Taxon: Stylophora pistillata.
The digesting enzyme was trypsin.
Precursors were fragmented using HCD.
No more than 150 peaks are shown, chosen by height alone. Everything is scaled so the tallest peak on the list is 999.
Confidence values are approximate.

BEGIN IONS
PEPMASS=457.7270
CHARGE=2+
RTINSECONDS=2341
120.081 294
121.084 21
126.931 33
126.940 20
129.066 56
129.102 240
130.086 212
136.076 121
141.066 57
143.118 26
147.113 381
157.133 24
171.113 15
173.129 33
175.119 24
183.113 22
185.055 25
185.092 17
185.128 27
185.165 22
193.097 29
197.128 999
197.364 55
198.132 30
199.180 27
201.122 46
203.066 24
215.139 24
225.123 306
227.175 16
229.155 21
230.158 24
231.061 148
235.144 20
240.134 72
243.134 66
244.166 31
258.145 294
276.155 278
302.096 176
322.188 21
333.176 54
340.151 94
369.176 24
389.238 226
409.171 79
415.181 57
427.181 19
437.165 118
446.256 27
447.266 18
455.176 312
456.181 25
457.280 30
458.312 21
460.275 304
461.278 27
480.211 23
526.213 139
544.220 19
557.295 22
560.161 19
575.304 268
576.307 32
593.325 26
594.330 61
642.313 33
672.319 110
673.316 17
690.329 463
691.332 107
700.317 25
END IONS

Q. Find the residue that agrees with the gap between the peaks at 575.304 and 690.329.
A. Observed difference: 115.025. Matching residue: aspartate (D). Residue mass: 115.027.

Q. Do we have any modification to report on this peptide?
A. Yes. The peptide carries the following: cyclisation to pyroglutamate on the N-terminus.

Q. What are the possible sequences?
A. [Gln->pyro-Glu]-QLDDALEK, near certain, 99%

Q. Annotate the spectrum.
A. 129.10 y1-18, 130.09 y1-17, 147.11 y1, 157.13 internal AL-28, 185.13 internal AL, 197.13 a2, 198.13 a2 M+1, 203.07 internal DD-28, 215.14 internal LE-28, 225.12 b2, 231.06 internal DD, 243.13 internal LE, 258.15 y2-18, 276.16 y2, 302.10 internal DDA, 340.15 b3, 389.24 y3, 415.18 internal LDDA, 427.18 a4, 437.17 b4-18, 455.18 b4, 456.18 b4 M+1, 460.28 y4, 461.28 y4 M+1, 526.21 b5, 557.30 y5-18, 575.30 y5, 576.31 y5 M+1, 672.32 y6-18, 690.33 y6, 691.33 y6 M+1

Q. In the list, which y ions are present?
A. y1, y2, y3, y4, y5 and y6.

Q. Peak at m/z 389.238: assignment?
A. m/z 389.238 is y3: the last 3 residues (LEK), charge 1+.